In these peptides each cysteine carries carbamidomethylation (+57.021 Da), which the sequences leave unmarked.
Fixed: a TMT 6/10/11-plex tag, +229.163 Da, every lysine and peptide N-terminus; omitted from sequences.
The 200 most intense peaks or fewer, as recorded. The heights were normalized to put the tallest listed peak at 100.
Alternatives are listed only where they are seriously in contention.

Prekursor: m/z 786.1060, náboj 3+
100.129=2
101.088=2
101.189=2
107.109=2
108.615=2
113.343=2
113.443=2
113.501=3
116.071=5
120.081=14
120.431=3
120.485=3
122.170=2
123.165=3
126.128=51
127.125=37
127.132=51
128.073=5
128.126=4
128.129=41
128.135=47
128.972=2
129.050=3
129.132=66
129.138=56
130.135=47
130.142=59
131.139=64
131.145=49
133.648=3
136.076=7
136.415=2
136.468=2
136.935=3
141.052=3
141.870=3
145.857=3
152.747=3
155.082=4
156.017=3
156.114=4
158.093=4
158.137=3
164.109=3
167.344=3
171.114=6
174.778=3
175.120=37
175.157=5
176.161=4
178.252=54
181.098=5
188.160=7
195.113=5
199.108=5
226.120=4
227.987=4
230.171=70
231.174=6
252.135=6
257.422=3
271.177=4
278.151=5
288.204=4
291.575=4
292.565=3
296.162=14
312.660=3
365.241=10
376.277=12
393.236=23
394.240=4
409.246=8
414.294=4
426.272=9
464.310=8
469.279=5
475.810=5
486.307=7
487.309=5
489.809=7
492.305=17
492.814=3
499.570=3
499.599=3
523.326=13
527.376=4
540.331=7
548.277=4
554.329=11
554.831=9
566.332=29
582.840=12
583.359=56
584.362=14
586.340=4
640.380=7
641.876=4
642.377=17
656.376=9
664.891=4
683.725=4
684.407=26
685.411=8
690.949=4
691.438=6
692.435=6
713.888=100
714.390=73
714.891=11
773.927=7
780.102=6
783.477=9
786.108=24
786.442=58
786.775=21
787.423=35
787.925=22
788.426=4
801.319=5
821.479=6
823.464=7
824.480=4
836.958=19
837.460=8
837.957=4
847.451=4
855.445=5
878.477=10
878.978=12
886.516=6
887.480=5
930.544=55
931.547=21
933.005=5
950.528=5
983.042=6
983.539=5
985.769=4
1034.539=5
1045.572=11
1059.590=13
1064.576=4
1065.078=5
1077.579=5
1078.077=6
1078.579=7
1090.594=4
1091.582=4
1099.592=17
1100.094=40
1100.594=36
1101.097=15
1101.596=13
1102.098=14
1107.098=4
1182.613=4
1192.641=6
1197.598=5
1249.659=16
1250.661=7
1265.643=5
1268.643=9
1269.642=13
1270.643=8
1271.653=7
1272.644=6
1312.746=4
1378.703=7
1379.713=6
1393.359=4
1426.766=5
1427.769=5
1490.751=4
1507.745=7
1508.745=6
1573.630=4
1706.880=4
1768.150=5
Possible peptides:
* YVKEEGFDFVTPPTIR	99%
Modifications: only the fixed ones
Elemental formula: C105[13C]8H172N22[15N]2O30
Monoisotopic mass: 2355.2880 Da
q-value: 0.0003
Organism: Desulfitobacterium hafniense
Fragment annotation: imm. F 120.081, tag reporter 126.128, tag reporter 127.125, tag reporter 127.132, tag reporter 128.126, tag reporter 128.129, tag reporter 128.135, tag reporter 129.132, tag reporter 129.138, tag reporter 130.135, tag reporter 130.142, tag reporter 131.139, tag reporter 131.145, imm. Y 136.076, y1-NH3 158.093, internal TP-CO 171.114, y1 175.120, internal TP-H2O 181.098, internal PP 195.113, internal TP 199.108, cleaved tag 230.171, cleaved tag isotope 231.174, y2-NH3 271.177, internal TPP-H2O 278.151, y2 288.204, internal TPP 296.162, a1 365.241, b1 393.236, b1 isotope 394.240, internal PPTI 409.246, a2 464.310, y4-NH3 469.279, y4 486.307, internal KE 487.309, b4^2+ 489.809, b2 492.305, b5^2+ 554.329, b5^2+ isotope 554.831, y5-NH3 566.332, b6^2+ 582.840, y5 583.359, y5 isotope 584.362, b7^2+ 656.376, y6 684.407, y6 isotope 685.411, b8^2+ 713.888, b8^2+ isotope 714.390, b8^2+ 2nd isotope 714.891, parent-H2O^3+ 780.102, y7 783.477, parent^3+ 786.108, parent^3+ isotope 786.442, parent^3+ 2nd isotope 786.775, b10^2+ 836.958, b10^2+ isotope 837.460, b10^2+ 2nd isotope 837.957, b11-H2O^2+ 878.477, b11-H2O^2+ isotope 878.978, b11^2+ 887.480, y8 930.544, y8 isotope 931.547, y14^2+ 933.005, y9 1045.572, y10 1192.641, y11 1249.659, y11 isotope 1250.661, y12 1378.703, y12 isotope 1379.713, b8 1426.766, b8 isotope 1427.769, y13 1507.745, y13 isotope 1508.745

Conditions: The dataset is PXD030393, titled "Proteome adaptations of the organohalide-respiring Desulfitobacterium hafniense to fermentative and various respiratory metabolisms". Taxon: Desulfitobacterium hafniense DCB-2. Recorded for this sample: strain: DCB-2; material: cells; extract: OFF-Gel peptide fraction; fraction: 03. Enzyme: trypsin. The measurements used Orbitrap Fusion Lumos as the mass spectrometer and HCD for fragmentation.